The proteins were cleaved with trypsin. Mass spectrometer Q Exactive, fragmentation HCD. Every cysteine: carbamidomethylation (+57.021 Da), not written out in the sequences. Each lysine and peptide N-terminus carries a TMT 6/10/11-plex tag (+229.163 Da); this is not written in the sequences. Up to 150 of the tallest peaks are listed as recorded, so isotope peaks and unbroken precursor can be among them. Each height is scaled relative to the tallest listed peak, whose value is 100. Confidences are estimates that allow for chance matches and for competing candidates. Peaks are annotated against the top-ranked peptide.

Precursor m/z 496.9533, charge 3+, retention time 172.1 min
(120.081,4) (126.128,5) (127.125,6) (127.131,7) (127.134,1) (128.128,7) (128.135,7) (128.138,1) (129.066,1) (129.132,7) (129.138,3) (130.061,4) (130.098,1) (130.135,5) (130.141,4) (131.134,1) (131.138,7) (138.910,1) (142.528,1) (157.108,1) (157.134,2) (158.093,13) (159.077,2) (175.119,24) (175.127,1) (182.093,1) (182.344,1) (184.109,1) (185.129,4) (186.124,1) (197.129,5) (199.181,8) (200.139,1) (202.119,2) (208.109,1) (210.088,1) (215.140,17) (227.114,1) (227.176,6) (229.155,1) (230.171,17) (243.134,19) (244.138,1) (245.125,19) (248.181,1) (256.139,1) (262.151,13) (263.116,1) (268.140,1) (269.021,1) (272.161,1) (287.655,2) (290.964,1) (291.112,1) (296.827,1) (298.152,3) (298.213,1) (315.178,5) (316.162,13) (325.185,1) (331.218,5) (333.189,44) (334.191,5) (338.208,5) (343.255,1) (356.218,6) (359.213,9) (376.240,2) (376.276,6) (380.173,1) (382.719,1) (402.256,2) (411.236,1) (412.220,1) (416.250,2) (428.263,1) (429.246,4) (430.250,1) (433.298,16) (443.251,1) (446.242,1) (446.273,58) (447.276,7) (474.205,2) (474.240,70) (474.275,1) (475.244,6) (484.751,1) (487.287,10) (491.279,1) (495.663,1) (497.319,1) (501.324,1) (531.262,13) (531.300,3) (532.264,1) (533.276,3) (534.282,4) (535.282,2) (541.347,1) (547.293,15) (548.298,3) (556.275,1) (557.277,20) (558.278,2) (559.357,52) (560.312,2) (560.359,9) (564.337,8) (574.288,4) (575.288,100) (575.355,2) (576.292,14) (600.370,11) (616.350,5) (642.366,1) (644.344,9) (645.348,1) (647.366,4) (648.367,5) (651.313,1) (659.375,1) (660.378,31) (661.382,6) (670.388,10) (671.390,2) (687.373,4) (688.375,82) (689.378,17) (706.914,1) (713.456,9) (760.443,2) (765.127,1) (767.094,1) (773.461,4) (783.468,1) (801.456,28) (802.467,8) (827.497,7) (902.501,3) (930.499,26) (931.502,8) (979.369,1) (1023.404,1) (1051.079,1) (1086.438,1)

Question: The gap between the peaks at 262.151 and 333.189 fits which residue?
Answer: The observed gap, 71.038, agrees with the residue mass of alanine (A), 71.037.

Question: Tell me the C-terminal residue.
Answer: Arginine (R).

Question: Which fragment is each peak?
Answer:
126.128	tag reporter
127.125	tag reporter
127.131	tag reporter
127.134	tag reporter
128.128	tag reporter
128.135	tag reporter
128.138	tag reporter
129.132	tag reporter
129.138	tag reporter
130.135	tag reporter
130.141	tag reporter
131.134	tag reporter
131.138	tag reporter
157.108	y1-H2O
157.134	int LA-CO
158.093	y1-NH3
159.077	int AS
175.119	y1
185.129	int LA
197.129	int TL-H2O
199.181	int LI-CO
215.140	int TL
227.176	int LI
230.171	cleaved tag
243.134	int IE
244.138	y2-H2O
245.125	y2-NH3
262.151	y2
272.161	int LAS
298.213	int ILA
315.178	y3-H2O
316.162	y3-NH3
331.218	a1
333.189	y3
334.191	y3 isotope
338.208	int LIE-H2O
356.218	int LIE
359.213	b1
428.263	y4-H2O
429.246	y4-NH3
430.250	y4-NH3 isotope
443.251	int DTLI
446.242	a2
446.273	y4
447.276	y4 isotope
474.240	b2
475.244	b2 isotope
491.279	precursor-NH3^3+
541.347	y5-H2O
547.293	a3
548.298	a3 isotope
557.277	b3-H2O
558.278	b3-H2O isotope
559.357	y5
560.359	y5 isotope
575.288	b3
576.292	b3 isotope
660.378	a4
661.382	a4 isotope
670.388	y6-H2O
671.390	y6-H2O isotope
688.375	b4
689.378	b4 isotope
773.461	a5
783.468	y7-H2O
801.456	b5
802.467	b5 isotope
902.501	a6
930.499	b6
931.502	b6 isotope

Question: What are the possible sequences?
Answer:
1. EDTLIEILASR (0.99)

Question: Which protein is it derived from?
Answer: Annexin A1 (ANXA1, P04083), residues 134 to 144.